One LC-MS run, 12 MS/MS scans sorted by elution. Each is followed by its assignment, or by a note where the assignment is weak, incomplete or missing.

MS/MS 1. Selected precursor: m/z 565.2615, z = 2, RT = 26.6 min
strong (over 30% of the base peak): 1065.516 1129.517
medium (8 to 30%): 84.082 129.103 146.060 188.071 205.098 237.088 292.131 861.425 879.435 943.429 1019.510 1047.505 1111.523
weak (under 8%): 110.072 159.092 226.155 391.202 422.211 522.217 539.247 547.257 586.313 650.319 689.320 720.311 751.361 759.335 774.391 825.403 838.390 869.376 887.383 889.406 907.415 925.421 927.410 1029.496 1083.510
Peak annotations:
205.098	y1 +W
292.131	y2 +S
522.217	b4
650.319	b5 +K
751.361	b6 +T
838.390	b7 +S
925.421	b8 +S
586.313	b5-CH4SO
774.391	b7-CH4SO
861.425	b8-CH4SO
907.415	b8-H2O
1129.517	parent
84.082	imm. K-NH3
159.092	imm. W
Peptide matches:
* RM(+15.99)SMKTSSW (prob. 50%)
* RMSM(+15.99)KTSSW (prob. 40%)
Species: Homo sapiens; Neutral mass: 1128.508 Da

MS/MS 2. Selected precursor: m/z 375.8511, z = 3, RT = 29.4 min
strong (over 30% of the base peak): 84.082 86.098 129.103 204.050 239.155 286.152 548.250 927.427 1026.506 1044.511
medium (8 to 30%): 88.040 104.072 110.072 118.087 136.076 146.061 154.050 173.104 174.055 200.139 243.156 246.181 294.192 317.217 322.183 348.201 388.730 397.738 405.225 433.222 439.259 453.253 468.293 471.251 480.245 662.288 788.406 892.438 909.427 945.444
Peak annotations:
118.087	y1 +V
246.181	y2 +K
317.217	y3 +A
286.152	b2 +RE
433.222	b3 +F
548.250	b4 +D
662.288	b5 +N
405.225	a3
84.082	imm. K-NH3
88.040	imm. D
Peptide matches:
* REFDNM(+15.99)AKV (prob. 99%)
Bonds covered: 7 of 8; Species: Homo sapiens; Neutral mass: 1124.531 Da

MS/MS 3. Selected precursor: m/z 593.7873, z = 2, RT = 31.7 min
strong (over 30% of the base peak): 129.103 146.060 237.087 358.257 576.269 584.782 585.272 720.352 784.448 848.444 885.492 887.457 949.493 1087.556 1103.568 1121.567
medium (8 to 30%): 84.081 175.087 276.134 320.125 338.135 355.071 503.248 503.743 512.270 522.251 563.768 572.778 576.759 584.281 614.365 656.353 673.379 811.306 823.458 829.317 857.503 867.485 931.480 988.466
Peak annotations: no assignments
Peptide matches: no peptide assigned
Neutral mass: 1185.560 Da

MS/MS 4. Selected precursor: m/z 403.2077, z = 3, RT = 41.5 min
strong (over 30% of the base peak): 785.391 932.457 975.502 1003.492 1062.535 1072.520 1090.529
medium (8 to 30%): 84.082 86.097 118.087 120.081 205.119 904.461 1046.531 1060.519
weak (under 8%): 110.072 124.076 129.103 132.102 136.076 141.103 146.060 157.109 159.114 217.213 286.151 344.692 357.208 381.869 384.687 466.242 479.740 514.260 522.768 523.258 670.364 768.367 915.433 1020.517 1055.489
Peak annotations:
118.087	y1 +V
205.119	y2 +S
286.151	b2 +RE
514.260	b4 +VE
670.364	b5 +R
785.391	b6 +D
932.457	b7 +F
1003.492	b8 +A
1090.529	b9 +S
904.461	y8-H2O
768.367	b6-NH3
384.687	b6-NH3^2+
915.433	b7-NH3
1072.520	b9-H2O
975.502	a8
1062.535	a9
120.081	imm. F
Peptide matches:
* REVERDFASV (prob. 99%)
Bonds covered: 7 of 9; Species: Homo sapiens; Neutral mass: 1206.601 Da

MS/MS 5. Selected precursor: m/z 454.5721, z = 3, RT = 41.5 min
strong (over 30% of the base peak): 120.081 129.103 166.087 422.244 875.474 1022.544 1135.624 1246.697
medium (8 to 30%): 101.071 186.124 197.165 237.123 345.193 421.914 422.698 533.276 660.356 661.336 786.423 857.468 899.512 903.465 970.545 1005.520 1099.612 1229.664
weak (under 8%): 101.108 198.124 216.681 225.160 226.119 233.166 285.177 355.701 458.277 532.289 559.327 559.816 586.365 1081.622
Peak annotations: no assignments
Peptide matches: none found
Neutral mass: 1360.694 Da

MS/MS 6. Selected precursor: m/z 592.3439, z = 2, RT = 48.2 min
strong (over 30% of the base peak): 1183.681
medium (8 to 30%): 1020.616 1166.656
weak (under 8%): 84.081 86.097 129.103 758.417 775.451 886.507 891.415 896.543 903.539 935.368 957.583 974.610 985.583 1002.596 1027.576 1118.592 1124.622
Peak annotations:
896.543	y7
1027.576	y8 +M
775.451	b6
903.539	b7 +K
1002.596	b8 +V
758.417	b6-NH3
886.507	b7-NH3
985.583	b8-NH3
974.610	a8
1183.681	parent
84.081	imm. K-NH3
86.097	imm. L/I
Peptide matches:
* RMAFLRKVY (prob. 90%)
Bonds covered: 5 of 8; Species: Homo sapiens; Neutral mass: 1182.673 Da

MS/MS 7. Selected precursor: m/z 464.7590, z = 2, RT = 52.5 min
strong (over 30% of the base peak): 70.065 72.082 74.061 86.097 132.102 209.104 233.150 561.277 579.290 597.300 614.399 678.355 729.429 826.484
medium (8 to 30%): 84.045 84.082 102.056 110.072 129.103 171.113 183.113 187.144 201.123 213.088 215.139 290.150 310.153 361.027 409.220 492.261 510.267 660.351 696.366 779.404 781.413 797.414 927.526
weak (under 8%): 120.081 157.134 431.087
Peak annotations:
132.102	y1 +L
233.150	y2 +T
209.104	b2 +HA
310.153	b3 +T
409.220	b4 +V
510.267	b5 +T
597.300	b6 +S
696.366	b7 +V
797.414	b8 +T
215.139	y2-H2O
492.261	b5-H2O
579.290	b6-H2O
290.150	b6-H2O^2+
678.355	b7-H2O
779.404	b8-H2O
183.113	internal TV-H2O
201.123	internal TV
72.082	imm. V
74.061	imm. T
86.097	imm. L/I
110.072	imm. H
Peptide matches:
* HATVTSVTL (prob. 99%)
Bonds covered: 7 of 8; Species: Homo sapiens; Neutral mass: 927.503 Da

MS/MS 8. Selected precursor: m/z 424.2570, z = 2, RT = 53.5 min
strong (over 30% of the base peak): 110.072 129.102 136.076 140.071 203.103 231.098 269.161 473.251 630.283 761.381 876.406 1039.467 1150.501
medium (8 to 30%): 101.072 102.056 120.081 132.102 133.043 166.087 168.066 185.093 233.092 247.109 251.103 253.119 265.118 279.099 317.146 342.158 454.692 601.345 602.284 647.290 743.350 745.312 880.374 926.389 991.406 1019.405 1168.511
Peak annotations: no assignments
Peptide matches: not identified
Neutral mass: 846.499 Da

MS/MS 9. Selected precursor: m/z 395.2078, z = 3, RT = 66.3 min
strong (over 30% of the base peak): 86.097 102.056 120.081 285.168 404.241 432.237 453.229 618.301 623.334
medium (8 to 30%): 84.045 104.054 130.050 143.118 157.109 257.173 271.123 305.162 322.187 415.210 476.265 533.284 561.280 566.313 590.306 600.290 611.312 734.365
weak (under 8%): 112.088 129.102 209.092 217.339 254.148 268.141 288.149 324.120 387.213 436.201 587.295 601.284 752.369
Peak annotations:
322.187	y2 +RF
453.229	y3 +M
566.313	y4 +L
623.334	y5 +G
285.168	b2 +RQ
432.237	b3 +F
561.280	b4 +E
618.301	b5 +G
305.162	y2-NH3
436.201	y3-NH3
734.365	y6-H2O
268.141	b2-NH3
415.210	b3-NH3
600.290	b5-H2O
257.173	a2
404.241	a3
533.284	a4
590.306	a5
288.149	internal MR
84.045	imm. E-H2O
86.097	imm. L/I
102.056	imm. E
104.054	imm. M
112.088	imm. R-NH3
120.081	imm. F
Peptide matches:
* RQFEGLMRF (prob. 99%)
Bonds covered: 6 of 8; Species: Homo sapiens; Neutral mass: 1182.602 Da

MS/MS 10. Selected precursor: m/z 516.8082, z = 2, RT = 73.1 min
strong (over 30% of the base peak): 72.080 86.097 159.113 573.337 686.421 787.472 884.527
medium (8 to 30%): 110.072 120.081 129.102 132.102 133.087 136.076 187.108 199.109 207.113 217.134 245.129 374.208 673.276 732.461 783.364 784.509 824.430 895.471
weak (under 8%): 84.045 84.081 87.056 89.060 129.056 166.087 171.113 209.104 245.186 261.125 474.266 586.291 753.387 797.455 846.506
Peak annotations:
132.102	y1 +L
732.461	y6
846.506	y7 +N
187.108	b2 +SV
159.113	a2
374.208	internal PYI
72.080	imm. V
84.081	imm. K-NH3
86.097	imm. L/I
87.056	imm. N
136.076	imm. Y
Peptide matches:
* SVNPYIVKL (prob. 25%)
Neutral mass: 1031.602 Da

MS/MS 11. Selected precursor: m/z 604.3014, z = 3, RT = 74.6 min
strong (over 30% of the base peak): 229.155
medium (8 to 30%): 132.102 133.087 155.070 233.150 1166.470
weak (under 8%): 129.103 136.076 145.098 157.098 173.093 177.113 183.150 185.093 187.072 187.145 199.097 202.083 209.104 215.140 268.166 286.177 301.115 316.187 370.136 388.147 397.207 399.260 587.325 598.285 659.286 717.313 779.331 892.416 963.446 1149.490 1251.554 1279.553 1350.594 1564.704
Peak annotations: no assignments
Peptide matches: unknown
Neutral mass: 1809.882 Da

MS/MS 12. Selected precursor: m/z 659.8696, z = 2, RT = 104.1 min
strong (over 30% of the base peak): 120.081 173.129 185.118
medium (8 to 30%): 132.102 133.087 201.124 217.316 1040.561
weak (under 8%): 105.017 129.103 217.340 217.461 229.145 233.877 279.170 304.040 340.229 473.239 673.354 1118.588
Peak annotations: no assignments
Peptide matches: unassigned
Neutral mass: 1317.725 Da

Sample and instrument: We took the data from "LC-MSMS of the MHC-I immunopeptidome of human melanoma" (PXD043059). Taxon: Homo sapiens. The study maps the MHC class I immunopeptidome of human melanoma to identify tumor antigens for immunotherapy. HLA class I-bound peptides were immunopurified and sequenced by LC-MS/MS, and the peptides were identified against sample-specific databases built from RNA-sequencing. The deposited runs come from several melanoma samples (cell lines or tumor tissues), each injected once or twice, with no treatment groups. The peptides were not produced by a protease digestion step. Instrument: orbitrap.